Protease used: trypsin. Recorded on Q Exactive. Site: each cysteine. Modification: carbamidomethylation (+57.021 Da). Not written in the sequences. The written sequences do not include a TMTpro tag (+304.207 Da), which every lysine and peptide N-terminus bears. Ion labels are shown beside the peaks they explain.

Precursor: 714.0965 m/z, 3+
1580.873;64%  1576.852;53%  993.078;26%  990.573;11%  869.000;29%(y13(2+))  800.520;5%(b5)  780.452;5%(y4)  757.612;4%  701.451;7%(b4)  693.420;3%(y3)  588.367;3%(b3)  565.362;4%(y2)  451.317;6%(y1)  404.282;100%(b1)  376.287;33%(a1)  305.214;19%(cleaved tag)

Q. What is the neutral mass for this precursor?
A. 2139.268 Da = 3 × (m/z − 1.00728).

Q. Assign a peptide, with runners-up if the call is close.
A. VPSLVGSFIRSQNK
Match confidence: high

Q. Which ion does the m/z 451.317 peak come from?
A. Ion y1 is the peak at m/z 451.317: the last residue (K), charge 1+.

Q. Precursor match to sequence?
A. The deviation from the calculated m/z of 714.0960 is +0.7 ppm.

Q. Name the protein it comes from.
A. Glutathione S-transferase omega-1 (GSTO1, P78417), residues 123 to 136.